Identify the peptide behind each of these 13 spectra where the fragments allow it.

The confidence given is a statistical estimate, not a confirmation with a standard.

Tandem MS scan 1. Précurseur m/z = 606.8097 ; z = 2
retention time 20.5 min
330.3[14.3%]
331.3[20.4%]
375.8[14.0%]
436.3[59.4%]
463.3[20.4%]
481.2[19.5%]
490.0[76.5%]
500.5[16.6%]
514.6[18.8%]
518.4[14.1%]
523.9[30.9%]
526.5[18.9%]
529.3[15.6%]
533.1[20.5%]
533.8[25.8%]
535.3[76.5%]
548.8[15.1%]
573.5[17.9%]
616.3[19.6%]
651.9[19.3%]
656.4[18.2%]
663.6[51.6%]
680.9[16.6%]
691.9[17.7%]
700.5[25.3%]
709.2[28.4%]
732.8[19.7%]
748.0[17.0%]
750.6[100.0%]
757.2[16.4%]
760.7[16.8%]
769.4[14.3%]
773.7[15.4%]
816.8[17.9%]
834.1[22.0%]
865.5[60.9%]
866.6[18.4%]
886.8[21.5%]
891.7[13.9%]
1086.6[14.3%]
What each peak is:
436.3 → y3
535.3 → y4
663.6 → y5
750.6 → y6
375.8 → y6^2
865.5 → y7
490.0 → y8^2
463.3 → b4
891.7 → b8
518.4 → y4-NH3
330.3 → b3-H2O
866.6 → y7 13C
Candidates:
* FSLDSQVNHR(+10.01), 0.99

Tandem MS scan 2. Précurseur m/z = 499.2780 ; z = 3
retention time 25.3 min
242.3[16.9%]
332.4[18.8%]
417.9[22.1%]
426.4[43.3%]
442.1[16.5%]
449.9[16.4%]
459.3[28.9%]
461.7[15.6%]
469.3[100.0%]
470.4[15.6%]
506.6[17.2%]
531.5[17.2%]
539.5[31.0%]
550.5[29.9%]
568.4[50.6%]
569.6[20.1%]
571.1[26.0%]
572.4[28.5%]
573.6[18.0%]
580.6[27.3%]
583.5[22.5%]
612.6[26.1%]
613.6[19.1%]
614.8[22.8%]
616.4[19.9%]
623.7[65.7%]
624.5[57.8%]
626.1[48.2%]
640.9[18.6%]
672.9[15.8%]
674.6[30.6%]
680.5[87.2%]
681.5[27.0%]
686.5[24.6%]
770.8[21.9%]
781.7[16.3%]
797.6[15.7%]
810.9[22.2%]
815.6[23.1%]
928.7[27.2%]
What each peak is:
332.4 → y2
469.3 → y3
568.4 → y4
550.5 → y9^2
623.7 → y10^2
680.5 → y11^2
686.5 → b6
815.6 → b7
928.7 → b8
470.4 → y3 13C
569.6 → y4 13C
Candidates:
* K(+8.01)IFSSDELVHFR(+10.01), 0.99

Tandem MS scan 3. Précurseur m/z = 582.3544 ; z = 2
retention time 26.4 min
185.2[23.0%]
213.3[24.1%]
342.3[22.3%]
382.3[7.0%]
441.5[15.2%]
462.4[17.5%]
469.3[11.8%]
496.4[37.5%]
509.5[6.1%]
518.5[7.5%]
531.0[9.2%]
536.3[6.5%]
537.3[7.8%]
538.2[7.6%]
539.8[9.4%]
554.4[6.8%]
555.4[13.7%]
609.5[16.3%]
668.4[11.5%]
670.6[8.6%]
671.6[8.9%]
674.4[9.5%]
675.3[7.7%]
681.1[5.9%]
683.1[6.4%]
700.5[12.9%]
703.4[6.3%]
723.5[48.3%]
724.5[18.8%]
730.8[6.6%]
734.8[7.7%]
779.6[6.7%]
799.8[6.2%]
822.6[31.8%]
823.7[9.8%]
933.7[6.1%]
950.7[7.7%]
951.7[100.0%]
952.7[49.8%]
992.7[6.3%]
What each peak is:
382.3 → y3
496.4 → y4
609.5 → y5
723.5 → y6
822.6 → y7
951.7 → y8
213.3 → b2
342.3 → b3
441.5 → b4
555.4 → b5
668.4 → b6
933.7 → y8-H2O
537.3 → b5-H2O
992.7 → b9-NH3
185.2 → a2
724.5 → y6 13C
823.7 → y7 13C
952.7 → y8 13C
Candidates:
* LVEVNLNNIK(+8.01), 0.99

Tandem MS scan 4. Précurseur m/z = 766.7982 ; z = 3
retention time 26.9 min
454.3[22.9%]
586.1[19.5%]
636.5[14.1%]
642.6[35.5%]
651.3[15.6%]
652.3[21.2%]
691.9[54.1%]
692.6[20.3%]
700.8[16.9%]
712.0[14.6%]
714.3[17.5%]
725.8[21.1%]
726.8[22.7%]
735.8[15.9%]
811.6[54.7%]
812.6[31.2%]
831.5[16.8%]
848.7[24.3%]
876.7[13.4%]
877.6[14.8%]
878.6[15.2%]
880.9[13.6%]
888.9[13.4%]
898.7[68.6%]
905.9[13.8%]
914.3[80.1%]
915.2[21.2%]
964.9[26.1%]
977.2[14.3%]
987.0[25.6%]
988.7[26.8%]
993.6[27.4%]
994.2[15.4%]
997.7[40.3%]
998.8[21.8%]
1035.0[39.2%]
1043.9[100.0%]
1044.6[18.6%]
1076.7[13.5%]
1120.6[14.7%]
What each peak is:
811.6 → y8
898.7 → y9
997.7 → y10
914.3 → y18^2
964.9 → y19^2
993.6 → y20^2
1043.9 → y21^2
848.7 → b8
880.9 → b18^2
987.0 → b20^2
454.3 → b5-H2O
586.1 → b12-H2O^2
642.6 → b13-H2O^2
735.8 → b15-H2O^2
812.6 → y8 13C
998.8 → y10 13C
Candidates:
* VLTGTPLR(+10.01)PGVSIVSGNTVLATK(+8.01), 0.90

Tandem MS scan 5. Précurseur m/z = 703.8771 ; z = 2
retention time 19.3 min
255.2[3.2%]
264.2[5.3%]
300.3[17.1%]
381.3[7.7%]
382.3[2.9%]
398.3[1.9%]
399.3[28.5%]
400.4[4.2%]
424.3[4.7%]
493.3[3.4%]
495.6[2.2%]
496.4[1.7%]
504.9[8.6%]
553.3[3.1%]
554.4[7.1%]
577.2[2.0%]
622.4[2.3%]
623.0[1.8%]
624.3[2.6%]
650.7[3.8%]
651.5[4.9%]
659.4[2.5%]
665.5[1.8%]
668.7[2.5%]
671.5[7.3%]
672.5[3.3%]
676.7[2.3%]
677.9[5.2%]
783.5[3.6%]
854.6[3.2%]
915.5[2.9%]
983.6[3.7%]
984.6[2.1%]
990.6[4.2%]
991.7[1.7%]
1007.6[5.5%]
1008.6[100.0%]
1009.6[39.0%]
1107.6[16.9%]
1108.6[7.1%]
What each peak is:
424.3 → y4
553.3 → y5
783.5 → y7
1008.6 → y9
504.9 → y9^2
1107.6 → y10
554.4 → y10^2
622.4 → y11^2
300.3 → b2
399.3 → b3
854.6 → b7
983.6 → b8
990.6 → y9-H2O
381.3 → b3-H2O
400.4 → b3 13C
984.6 → b8 13C
1009.6 → y9 13C
1108.6 → y10 13C
Candidates:
* YK(+8.01)VPQTEEPTAK(+8.01), 0.99

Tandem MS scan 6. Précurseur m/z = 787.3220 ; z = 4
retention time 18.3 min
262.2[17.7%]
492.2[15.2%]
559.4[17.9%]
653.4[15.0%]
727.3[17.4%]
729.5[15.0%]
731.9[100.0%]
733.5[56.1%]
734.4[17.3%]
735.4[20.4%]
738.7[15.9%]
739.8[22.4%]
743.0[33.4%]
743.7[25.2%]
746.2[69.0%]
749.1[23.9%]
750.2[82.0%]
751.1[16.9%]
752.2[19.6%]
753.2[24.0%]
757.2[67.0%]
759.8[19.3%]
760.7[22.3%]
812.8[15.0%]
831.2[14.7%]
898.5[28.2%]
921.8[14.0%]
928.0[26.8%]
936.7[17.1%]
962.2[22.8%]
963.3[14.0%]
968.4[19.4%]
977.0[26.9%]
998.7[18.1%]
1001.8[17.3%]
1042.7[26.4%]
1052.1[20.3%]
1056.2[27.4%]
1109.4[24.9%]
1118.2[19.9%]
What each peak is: -
Candidates: no reliable match

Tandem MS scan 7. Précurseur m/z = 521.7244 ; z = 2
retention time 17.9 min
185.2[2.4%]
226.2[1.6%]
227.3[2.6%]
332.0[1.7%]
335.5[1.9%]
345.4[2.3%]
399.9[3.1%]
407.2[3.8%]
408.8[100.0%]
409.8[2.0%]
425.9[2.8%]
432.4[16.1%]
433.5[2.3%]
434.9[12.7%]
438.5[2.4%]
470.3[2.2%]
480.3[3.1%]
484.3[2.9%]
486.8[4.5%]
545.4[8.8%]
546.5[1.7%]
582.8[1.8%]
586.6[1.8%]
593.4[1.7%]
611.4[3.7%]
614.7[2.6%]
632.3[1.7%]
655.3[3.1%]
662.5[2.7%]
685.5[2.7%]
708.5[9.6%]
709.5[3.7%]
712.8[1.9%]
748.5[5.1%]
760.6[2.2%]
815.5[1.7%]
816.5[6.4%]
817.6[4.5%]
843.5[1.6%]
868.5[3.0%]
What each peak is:
185.2 → y1
345.4 → y2
432.4 → y3
545.4 → y4
708.5 → y5
868.5 → y6
434.9 → y6^2
611.4 → b5
480.3 → b4-H2O
593.4 → b5-H2O
470.3 → a4
433.5 → y3 13C
546.5 → y4 13C
709.5 → y5 13C
Candidates:
* SSC(+57.02)YISC(+57.02)R(+10.01), 0.99

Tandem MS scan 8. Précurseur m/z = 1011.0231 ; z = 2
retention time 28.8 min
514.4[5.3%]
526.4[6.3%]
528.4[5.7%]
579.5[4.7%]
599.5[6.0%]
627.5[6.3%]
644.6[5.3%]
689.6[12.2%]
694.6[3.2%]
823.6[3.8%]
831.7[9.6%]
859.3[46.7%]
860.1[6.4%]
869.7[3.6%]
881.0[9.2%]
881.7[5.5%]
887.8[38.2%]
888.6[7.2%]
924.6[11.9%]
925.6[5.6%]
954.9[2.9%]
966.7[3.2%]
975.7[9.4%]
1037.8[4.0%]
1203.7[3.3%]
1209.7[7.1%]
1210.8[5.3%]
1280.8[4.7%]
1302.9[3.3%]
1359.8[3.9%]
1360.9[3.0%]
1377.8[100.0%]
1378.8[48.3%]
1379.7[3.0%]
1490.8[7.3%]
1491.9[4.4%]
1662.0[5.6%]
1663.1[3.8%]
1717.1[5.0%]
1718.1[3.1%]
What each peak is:
579.5 → y4
694.6 → y5
823.6 → y6
924.6 → y7
1037.8 → y8
1209.7 → y9
1280.8 → y10
1377.8 → y11
689.6 → y11^2
1490.8 → y12
1662.0 → y14
831.7 → y14^2
881.0 → y15^2
644.6 → b6
1359.8 → y11-H2O
514.4 → b5-NH3
627.5 → b6-NH3
966.7 → b9-H2O
925.6 → y7 13C
1210.8 → y9 13C
1360.9 → y11-H2O 13C
1378.8 → y11 13C
1491.9 → y12 13C
1663.1 → y14 13C
Candidates:
* LFVGNLPAD(+57.02)ITEDEFKR, 0.75

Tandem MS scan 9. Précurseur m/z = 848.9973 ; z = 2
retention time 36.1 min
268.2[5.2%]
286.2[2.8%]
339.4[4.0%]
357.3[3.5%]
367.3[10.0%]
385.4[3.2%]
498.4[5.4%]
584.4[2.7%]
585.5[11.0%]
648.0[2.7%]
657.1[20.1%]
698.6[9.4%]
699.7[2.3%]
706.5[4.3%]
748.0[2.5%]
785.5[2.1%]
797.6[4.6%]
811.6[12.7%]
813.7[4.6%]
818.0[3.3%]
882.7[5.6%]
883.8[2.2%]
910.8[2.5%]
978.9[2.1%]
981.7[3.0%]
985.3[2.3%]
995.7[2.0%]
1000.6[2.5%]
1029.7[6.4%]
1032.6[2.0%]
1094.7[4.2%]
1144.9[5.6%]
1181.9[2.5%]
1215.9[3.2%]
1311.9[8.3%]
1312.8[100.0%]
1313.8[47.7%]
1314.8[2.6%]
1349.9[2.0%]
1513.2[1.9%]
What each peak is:
498.4 → y4
585.5 → y5
698.6 → y6
811.6 → y7
882.7 → y8
1029.7 → y9
1144.9 → y10
1215.9 → y11
1312.8 → y12
657.1 → y12^2
706.5 → y13^2
286.2 → b3
385.4 → b4
648.0 → y12-H2O^2
748.0 → y14-H2O^2
268.2 → b3-H2O
367.3 → b4-H2O
797.6 → b8-H2O
981.7 → b10-H2O
1094.7 → b11-H2O
1181.9 → b12-H2O
357.3 → a4
699.7 → y6 13C
883.8 → y8 13C
1313.8 → y12 13C
Candidates:
* LATVPADFALLSSLLR(+10.01), 0.99

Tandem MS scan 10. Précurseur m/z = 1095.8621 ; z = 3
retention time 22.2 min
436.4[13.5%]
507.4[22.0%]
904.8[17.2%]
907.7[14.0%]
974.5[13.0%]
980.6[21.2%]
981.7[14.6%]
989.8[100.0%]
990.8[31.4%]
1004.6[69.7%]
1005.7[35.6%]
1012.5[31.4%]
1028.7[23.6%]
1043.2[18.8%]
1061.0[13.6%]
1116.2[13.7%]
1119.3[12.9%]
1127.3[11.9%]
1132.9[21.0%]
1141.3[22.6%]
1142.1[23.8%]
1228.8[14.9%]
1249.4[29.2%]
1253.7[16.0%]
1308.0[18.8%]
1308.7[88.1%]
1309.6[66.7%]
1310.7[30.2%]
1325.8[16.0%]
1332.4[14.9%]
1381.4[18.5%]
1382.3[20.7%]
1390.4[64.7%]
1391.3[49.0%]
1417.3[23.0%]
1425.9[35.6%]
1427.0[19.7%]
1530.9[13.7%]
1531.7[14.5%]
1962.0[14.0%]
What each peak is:
436.4 → y4
507.4 → y5
907.7 → y9
1004.6 → y10
1228.8 → y12
1325.8 → y13
989.8 → y20^2
1249.4 → y25^2
904.8 → y27^3
1028.7 → y30^3
1012.5 → b9
1308.7 → b12
1390.4 → b27^2
1425.9 → b28^2
1530.9 → b30^2
1132.9 → b22-H2O^2
1381.4 → b27-H2O^2
1005.7 → y10 13C
1309.6 → b12 13C
Candidates:
* SDNEETLGR(+10.01)PAQPPNAGESPHSPGVEDAPIAK(+8.01), 0.90

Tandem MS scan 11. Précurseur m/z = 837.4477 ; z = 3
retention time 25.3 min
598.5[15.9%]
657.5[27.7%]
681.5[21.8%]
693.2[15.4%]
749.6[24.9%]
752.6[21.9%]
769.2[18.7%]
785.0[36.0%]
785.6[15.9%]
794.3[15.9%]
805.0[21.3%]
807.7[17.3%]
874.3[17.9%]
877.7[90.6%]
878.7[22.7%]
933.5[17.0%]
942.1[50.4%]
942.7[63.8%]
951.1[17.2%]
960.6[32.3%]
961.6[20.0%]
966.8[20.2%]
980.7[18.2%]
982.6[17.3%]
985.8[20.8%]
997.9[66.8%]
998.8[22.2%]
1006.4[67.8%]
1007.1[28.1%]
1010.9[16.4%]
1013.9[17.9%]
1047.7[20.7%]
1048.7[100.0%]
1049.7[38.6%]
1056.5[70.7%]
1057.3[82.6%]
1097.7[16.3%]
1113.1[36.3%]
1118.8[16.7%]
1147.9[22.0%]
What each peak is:
681.5 → y6
752.6 → y7
1048.7 → y10
657.5 → y13^2
693.2 → y14^2
749.6 → y15^2
785.0 → y16^2
877.7 → y18^2
942.1 → y19^2
1006.4 → y20^2
1056.5 → y21^2 or b22^2
1113.1 → y22^2 or b23^2
1049.7 → y10 13C
Candidates:
* VGELTQEANALAAGHPAQAPAINTR(+10.01), 0.99

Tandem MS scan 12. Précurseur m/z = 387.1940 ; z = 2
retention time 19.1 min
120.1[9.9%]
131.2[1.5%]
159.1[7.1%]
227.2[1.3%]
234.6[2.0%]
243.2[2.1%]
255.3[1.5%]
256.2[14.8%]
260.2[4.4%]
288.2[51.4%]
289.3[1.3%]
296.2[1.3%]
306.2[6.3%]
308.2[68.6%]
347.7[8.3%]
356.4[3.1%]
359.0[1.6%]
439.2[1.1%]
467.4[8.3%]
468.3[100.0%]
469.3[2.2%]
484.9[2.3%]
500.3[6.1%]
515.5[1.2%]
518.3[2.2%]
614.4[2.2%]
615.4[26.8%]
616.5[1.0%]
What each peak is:
256.2 → y2
468.3 → y4
615.4 → y5
308.2 → y5^2
159.1 → b2
306.2 → b3
518.3 → b5
288.2 → b3-H2O
500.3 → b5-H2O
131.2 → a2
120.1 → immonium F
469.3 → y4 13C
616.5 → y5 13C
Candidates:
* GTFPDAR(+10.01), 0.99

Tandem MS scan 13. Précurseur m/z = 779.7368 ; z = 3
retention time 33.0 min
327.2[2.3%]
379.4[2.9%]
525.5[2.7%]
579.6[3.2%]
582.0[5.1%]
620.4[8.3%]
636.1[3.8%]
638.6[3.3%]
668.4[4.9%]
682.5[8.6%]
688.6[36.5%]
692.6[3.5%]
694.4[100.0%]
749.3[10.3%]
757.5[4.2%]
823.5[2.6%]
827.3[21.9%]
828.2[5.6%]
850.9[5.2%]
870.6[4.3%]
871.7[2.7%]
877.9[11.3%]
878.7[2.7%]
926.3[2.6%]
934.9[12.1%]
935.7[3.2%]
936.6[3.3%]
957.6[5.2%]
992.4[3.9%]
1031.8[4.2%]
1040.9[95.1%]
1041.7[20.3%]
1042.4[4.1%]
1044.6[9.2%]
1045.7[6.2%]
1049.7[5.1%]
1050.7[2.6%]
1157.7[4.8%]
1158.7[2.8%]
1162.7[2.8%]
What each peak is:
620.4 → y4
757.5 → y5
379.4 → y5^2
870.6 → y6
957.6 → y7
1044.6 → y8
1157.7 → y9
636.1 → y10^2
692.6 → y11^2
749.3 → y12^2
827.3 → y14^2
877.9 → y15^2
934.9 → y16^2
992.4 → y17^2
1040.9 → y18^2
694.4 → y18^3
1031.8 → y18-H2O^2
668.4 → b6-NH3
823.5 → b8-H2O
936.6 → b9-H2O
1049.7 → b10-H2O
525.5 → b10-H2O^2
1162.7 → b11-H2O
582.0 → b11-H2O^2
638.6 → b12-H2O^2
871.7 → y6 13C
1045.7 → y8 13C
1050.7 → b10-H2O 13C
1158.7 → y9 13C
Candidates:
* QEPDNTGVLLLLSSIHFQC(+57.02)R(+10.01), 0.99

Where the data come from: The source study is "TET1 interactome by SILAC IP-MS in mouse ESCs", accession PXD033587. The specimen is from Mus musculus. The study asks whether TET1 has catalytic activity-independent functions at bivalent genes in mouse embryonic stem cells by mapping its protein interactome. FLAG-tagged TET1 immunoprecipitates were compared with empty-vector immunoprecipitates by SILAC, in two label-swapped biological replicates. The protease here was trypsin. Which instrument and fragmentation? LTQ Orbitrap Velos and CID. Expect fragment mass errors of up to 0.5 m/z.